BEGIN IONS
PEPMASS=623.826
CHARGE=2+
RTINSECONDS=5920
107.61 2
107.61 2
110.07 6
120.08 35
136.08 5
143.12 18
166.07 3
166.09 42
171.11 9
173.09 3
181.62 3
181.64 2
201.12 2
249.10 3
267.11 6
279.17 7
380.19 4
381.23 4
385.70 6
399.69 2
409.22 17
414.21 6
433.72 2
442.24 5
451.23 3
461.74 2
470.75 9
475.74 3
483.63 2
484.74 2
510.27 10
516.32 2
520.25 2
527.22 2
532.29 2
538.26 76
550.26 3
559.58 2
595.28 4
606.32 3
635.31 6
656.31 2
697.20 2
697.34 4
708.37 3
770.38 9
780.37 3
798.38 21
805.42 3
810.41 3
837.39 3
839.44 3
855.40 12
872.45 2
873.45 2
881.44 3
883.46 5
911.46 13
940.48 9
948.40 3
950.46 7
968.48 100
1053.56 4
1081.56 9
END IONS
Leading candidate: SALHEPYLGIF (high, 99%)
Mods: none | Molecular formula: C60H87N13O16 | Calculated mass: 1245.6394 Da | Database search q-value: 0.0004 | Neutral mass: 1245.637 Da
Explained peaks: 166.09: y1, 279.17: y2, 409.22: b4, 538.26: b5, 635.31: b6, 798.38: b7, 399.69: b7²⁺, 911.46: b8, 968.48: b9, 484.74: b9²⁺, 1081.56: b10, 520.25: b5-H2O, 780.37: b7-H2O, 950.46: b9-H2O, 475.74: b9-H2O²⁺, 532.29: b10-H2O²⁺, 381.23: a4, 510.27: a5, 770.38: a7, 883.46: a8, 940.48: a9, 143.12: int LG-CO, 171.11: int LG, 249.10: int HE-H2O, 267.11: int HE, 380.19: int LHE, 451.23: int ALHE, 527.22: int HEPY, 110.07: imm. H, 120.08: imm. F, 136.08: imm. Y

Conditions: This one is from Arabidopsis thaliana. Sample conditions: genotype: DCS2 overexpression (YFP tag); treatment: immunoprecipitation bait DCS2 (YFP tag). Digestion of the proteins employed trypsin. Peptides were fragmented with HCD and the spectra were recorded on Orbitrap Fusion.